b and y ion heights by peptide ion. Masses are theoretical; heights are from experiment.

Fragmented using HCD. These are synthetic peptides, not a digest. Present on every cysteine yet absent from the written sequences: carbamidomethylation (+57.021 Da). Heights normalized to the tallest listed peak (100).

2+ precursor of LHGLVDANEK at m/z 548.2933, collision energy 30
[
147.1128 [16] (y1)
251.1503 [77] (b2)
276.1554 [4] (y2)
308.1717 [15] (b3)
390.1983 [5] (y3)
421.2558 [6] (b4)
461.2354 [17] (y4)
491.7513 [100] (y9(2+))
520.3242 [4] (b5)
576.2624 [10] (y5)
635.3511 [6] (b6)
675.3308 [11] (y6)
706.3882 [4] (b7)
788.4149 [8] (y7)
820.4312 [4] (b8)
845.4363 [85] (y8)
949.4738 [2] (b9)
982.4952 [2] (y9)
]

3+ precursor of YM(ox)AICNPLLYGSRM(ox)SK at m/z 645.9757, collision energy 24
[
311.1060 [32] (b2)
382.1431 [14] (b3)
495.2272 [4] (b4)
584.3132 [4] (y10(2+))
641.3347 [6] (y11(2+))
681.3348 [6] (y6)
721.3500 [32] (y12(2+))
769.3008 [4] (b6)
777.8920 [20] (y13(2+))
813.4105 [100] (y14(2+))
844.3982 [8] (y7)
886.9282 [8] (y15(2+))
957.4822 [4] (y8)
]

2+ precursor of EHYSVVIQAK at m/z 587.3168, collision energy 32
[
147.1128 [43] (y1)
218.1499 [32] (y2)
267.1088 [100] (b2)
346.2085 [24] (y3)
430.1721 [34] (b3)
517.2042 [7] (b4)
522.7955 [30] (y9(2+))
558.3610 [19] (y5)
616.2725 [8] (b5)
657.4294 [10] (y6)
715.3409 [22] (b6)
744.4614 [44] (y7)
828.4250 [15] (b7)
907.5247 [52] (y8)
]

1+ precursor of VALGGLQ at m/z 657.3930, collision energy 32
[
147.0764 [100] (y1)
171.1128 [21] (b2)
260.1605 [27] (y2)
284.1969 [14] (b3)
317.1819 [10] (y3)
341.2183 [30] (b4)
374.2034 [26] (y4)
398.2398 [46] (b5)
487.2875 [25] (y5)
511.3239 [13] (b6)
558.3246 [6] (y6)
]

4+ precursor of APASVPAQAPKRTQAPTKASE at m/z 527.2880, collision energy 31
[
148.0604 [7] (y1)
169.0972 [18] (b2)
235.0925 [4] (y2)
240.1343 [9] (b3)
426.2347 [2] (b5)
438.5772 [4] (y12(3+))
504.9425 [1] (y14(3+))
509.7876 [100] (b11(2+))
523.2875 [3] (b6)
528.6215 [1] (y15(3+))
560.9724 [77] (y16(3+))
593.9952 [9] (y17(3+))
594.3246 [9] (b7)
623.0059 [14] (y18(3+))
632.3250 [3] (y6)
646.6849 [21] (y19(3+))
657.3622 [13] (y12(2+))
679.0359 [5] (y20(3+))
692.8808 [6] (y13(2+))
756.9101 [4] (y14(2+))
792.4286 [3] (y15(2+))
840.9550 [26] (y16(2+))
]